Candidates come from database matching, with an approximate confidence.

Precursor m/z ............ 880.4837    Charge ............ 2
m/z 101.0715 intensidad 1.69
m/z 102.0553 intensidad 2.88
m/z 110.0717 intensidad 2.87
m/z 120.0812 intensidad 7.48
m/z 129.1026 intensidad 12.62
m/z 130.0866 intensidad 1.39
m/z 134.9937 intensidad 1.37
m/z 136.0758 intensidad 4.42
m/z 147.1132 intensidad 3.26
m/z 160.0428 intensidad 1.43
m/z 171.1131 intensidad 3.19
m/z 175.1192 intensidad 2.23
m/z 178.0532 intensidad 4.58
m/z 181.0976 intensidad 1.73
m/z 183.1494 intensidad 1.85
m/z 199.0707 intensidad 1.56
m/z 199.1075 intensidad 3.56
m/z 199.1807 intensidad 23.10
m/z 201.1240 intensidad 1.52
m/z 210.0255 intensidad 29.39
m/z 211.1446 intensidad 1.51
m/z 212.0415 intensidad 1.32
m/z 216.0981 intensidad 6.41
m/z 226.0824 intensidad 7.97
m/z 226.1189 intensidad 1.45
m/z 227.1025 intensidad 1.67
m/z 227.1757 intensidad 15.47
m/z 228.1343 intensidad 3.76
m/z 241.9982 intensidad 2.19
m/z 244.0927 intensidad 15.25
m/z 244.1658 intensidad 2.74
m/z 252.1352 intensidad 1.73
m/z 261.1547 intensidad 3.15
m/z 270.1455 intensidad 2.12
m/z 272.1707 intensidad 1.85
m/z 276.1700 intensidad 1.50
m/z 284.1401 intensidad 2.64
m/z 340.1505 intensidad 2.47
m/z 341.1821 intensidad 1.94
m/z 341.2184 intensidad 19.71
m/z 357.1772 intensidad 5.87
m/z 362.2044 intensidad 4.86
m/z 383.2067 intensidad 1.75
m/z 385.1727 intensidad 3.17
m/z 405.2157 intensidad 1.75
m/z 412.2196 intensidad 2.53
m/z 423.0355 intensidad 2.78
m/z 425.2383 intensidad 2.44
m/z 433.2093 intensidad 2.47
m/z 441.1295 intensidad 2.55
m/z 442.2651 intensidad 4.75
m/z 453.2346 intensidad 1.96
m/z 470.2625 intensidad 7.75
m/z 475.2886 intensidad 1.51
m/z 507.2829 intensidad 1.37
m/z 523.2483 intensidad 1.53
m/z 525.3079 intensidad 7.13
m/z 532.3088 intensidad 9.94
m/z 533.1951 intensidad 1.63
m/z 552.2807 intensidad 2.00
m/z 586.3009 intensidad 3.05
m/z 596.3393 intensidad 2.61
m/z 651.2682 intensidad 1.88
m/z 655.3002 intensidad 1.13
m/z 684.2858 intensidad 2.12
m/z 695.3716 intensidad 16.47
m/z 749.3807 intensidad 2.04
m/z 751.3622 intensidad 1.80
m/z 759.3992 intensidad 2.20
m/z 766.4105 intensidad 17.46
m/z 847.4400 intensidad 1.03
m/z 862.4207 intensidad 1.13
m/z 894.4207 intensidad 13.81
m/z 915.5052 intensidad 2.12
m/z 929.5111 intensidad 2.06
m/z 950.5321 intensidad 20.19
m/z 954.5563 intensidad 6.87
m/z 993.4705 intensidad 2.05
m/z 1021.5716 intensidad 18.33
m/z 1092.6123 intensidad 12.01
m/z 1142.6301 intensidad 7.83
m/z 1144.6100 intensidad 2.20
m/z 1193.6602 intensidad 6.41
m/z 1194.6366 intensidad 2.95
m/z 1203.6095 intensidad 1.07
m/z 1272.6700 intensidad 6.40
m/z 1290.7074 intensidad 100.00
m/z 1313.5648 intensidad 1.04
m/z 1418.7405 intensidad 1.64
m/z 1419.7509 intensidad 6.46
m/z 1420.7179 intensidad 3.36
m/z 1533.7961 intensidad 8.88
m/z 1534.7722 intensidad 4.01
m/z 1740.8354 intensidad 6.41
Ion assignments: y1 147.1132; y2 261.1547; y3 362.2044; y4 475.2886; y5 532.3088; y6 695.3716; y7 766.4105; y9 950.5321; y10 1021.5716; y11 1092.6123; y12 1193.6602; y13 1290.7074; y14 1419.7509; y15 1533.7961; b2 227.1757; b3 341.2184; b4 470.2625; y1-H2O 129.1026; y1-NH3 130.0866; y7-NH3 749.3807; b4-NH3 453.2346; a2 199.1807; a4 442.2651; GL internal 171.1131; PT-H2O internal 181.0976; PT internal 199.1075; TN internal 216.0981; NE-H2O internal 226.0824; EP internal 227.1025; IN internal 228.1343; NE internal 244.0927; PTA-H2O internal 252.1352; PTA internal 270.1455; PTAA internal 341.1821; INE internal 357.1772; LAYG internal 405.2157; PTAAA internal 412.2196; PTAAAL internal 525.3079; Imm-E 102.0553; Imm-Y 136.0758
Call: IINEPTAAALAYGLTNK [0.99]
Precursor mass error: +0.7 ppm; Backbone bonds with an ion: 14 of 16; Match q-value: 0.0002; Organism: Acanthamoeba castellanii; Neutral mass: 1758.953 Da; Order not shown by the fragments: A9-L10

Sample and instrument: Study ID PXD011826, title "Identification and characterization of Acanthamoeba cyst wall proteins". The sample analysed here came from Acanthamoeba castellanii str. Neff. Recorded for this sample: strain: Neff; material: purified mature cyst walls. Proteolysis: trypsin.